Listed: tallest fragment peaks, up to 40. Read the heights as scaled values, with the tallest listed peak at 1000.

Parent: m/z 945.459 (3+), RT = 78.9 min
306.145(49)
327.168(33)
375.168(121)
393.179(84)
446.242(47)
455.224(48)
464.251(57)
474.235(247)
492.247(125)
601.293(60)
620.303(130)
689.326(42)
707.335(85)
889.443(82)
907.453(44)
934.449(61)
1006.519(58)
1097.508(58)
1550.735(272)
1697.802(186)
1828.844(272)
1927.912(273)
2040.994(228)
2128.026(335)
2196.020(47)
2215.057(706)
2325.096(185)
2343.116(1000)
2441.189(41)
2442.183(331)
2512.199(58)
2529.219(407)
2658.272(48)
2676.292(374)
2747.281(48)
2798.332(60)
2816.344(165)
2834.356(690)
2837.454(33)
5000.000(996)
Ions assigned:
934.449  y8
1097.508  y9 +Y
1550.735  y13
1697.802  y14 +F
1828.844  y15 +M
1927.912  y16 +V
2040.994  y17 +L
2128.026  y18 +S
2215.057  y19 +S
2343.116  y20 +Q
2442.183  y21 +V
2529.219  y22 +S
2676.292  y23 +F
306.145  b3 +SAF
393.179  b4 +S
492.247  b5 +V
620.303  b6 +Q
707.335  b7 +S
907.453  b9 +SL
1006.519  b10 +V
2325.096  y20-H2O
2512.199  y22-NH3
2658.272  y23-H2O
375.168  b4-H2O
474.235  b5-H2O
689.326  b7-H2O
889.443  b9-H2O
464.251  a5
2834.356  parent
Likeliest peptide: SAFSVQSSLVMFPINEYGSEEQKEK (65%) / SAFSVQSSLVMFPINEYGTEEQKDK (35%)
Precursor neutral mass: 2833.355 Da

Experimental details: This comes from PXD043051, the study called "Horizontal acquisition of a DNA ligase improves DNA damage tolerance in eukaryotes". Organism of origin: Adineta vaga. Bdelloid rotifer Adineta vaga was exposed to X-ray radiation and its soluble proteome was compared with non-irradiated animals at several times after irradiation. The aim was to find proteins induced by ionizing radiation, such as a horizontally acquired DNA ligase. Conditions of this sample: material: whole animal soluble protein extract. The protein sample was treated with trypsin for digestion. Spectrometer: timsTOF Pro.